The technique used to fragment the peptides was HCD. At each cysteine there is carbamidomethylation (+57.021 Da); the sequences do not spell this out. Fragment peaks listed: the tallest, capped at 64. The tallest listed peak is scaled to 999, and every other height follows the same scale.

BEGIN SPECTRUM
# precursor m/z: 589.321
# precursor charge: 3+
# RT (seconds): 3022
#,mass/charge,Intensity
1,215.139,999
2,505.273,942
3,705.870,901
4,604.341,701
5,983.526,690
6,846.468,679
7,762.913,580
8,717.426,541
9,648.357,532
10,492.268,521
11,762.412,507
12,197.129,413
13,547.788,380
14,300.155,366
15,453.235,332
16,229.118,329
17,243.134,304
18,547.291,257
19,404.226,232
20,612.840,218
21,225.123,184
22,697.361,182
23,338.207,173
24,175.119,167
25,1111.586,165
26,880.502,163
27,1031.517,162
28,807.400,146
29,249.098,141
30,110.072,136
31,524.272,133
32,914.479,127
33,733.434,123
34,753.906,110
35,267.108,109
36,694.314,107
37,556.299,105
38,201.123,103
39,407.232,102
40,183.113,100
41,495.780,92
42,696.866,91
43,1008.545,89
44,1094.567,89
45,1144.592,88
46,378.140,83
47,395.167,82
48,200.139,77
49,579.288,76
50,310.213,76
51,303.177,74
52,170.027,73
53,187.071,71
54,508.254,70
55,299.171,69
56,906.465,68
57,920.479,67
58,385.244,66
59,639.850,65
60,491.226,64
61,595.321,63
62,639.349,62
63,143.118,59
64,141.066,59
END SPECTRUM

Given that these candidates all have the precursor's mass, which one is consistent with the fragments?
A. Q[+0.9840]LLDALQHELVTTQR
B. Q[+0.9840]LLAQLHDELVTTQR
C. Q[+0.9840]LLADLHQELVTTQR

Q[+0.9840]LLDALQHELVTTQR, choice A. Count the b and y ions that match: 17 for A, 11 for B and 14 for C.

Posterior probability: 99%
What each peak is:
* 110.072 = Imm-H
* 175.119 = y1
* 183.113 = internal VT-H2O
* 187.071 = internal DA
* 201.123 = internal VT
* 215.139 = a2
* 225.123 = b2-H2O
* 229.118 = internal LD
* 243.134 = b2
* 249.098 = internal HE-H2O
* 267.108 = internal HE
* 300.155 = internal LDA
* 303.177 = y2
* 338.207 = b3-H2O
* 395.167 = internal QHE
* 404.226 = y3
* 453.235 = b4-H2O
* 492.268 = y8^2
* 505.273 = y4
* 508.254 = internal LQHE
* 524.272 = b5-H2O
* 547.291 = y9-H2O^2
* 547.788 = y9-NH3^2
* 556.299 = y9^2
* 604.341 = y5
* 612.840 = y10^2
* 639.349 = y11-H2O^2
* 639.850 = y11-NH3^2
* 648.357 = y11^2
* 696.866 = y12-H2O^2
* 697.361 = y12-NH3^2
* 705.870 = y12^2
* 717.426 = y6
* 753.906 = y13-NH3^2
* 762.412 = y13^2
* 762.913 = y13^2+i
* 846.468 = y7
* 920.479 = b8
* 983.526 = y8
* 1031.517 = b9-H2O
* 1094.567 = y9-NH3
* 1111.586 = y9
* 1144.592 = b10-H2O